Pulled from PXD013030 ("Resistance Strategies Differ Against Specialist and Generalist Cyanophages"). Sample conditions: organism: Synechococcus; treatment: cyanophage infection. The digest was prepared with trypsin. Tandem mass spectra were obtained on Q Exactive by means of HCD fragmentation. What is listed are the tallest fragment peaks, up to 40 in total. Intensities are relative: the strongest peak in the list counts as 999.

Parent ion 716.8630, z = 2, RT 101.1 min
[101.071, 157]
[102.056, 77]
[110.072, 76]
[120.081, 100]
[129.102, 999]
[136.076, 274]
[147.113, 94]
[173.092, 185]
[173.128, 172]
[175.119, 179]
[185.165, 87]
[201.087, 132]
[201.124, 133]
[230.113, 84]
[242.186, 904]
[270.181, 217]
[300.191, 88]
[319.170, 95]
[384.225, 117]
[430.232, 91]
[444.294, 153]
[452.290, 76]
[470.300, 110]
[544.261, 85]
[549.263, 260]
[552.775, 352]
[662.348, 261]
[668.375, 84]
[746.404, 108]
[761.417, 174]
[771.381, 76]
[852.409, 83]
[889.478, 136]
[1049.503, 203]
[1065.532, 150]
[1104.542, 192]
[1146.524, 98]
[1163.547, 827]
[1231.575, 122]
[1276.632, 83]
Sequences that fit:
1. (cam)-VINC(cam)QVITESGR - more likely than not, 80%
Identified fragments: 129.102 is a1, 242.186 is a2, 1163.547 is y10, 662.348 is y6, 549.263 is y5, 270.181 is b2, 1049.503 is y9, 175.119 is y1, 761.417 is y7, 101.071 is Q immonium, 889.478 is y8, 384.225 is b3, 1146.524 is y10-NH3, 319.170 is y3, 544.261 is b4, 1276.632 is y11, 102.056 is E immonium, 771.381 is b6